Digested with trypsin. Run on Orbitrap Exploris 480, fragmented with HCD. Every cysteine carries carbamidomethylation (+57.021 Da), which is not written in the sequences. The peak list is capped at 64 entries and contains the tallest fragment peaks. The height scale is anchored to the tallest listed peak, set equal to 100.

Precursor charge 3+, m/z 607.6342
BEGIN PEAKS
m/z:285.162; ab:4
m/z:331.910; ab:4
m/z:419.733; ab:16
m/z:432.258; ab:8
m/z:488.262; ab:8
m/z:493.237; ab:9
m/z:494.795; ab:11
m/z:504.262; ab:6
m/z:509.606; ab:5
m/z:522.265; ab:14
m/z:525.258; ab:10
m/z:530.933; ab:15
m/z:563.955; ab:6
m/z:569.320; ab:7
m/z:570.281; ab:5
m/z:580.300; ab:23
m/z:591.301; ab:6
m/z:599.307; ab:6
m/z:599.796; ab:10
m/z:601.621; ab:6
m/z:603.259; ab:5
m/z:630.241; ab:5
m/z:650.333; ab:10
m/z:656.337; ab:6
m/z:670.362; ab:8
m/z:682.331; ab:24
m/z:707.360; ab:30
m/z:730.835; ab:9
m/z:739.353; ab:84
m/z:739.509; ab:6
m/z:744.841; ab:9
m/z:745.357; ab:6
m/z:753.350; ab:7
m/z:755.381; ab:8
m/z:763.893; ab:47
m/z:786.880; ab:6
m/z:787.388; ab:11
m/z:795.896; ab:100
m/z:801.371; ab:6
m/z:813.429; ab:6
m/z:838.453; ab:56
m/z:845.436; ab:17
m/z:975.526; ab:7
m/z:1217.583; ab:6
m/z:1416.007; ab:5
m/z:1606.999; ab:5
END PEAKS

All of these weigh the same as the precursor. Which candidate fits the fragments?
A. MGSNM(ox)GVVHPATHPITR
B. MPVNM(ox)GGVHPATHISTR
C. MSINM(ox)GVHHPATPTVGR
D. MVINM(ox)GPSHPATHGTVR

MVINM(ox)GPSHPATHGTVR (D). Matched b and y ions stand at 1 for A, 1 for B, 3 for C and 13 for D.

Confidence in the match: very high, 99%
Fragment ions:
285.162	y5²⁺
419.733	y8²⁺
432.258	y4
488.262	y9²⁺
493.237	y14³⁺
530.933	y15³⁺
563.955	y16³⁺
569.320	y5
580.300	y11²⁺
601.621	prec-H2O³⁺
650.333	y13-CH4SO²⁺
670.362	y6
682.331	y13²⁺
730.835	y14-NH3²⁺
739.353	y14²⁺
763.893	y15-CH4SO²⁺
786.880	y15-H2O²⁺
787.388	y15-NH3²⁺
795.896	y15²⁺
813.429	y16-CH4SO²⁺
838.453	y8
845.436	y16²⁺
975.526	y9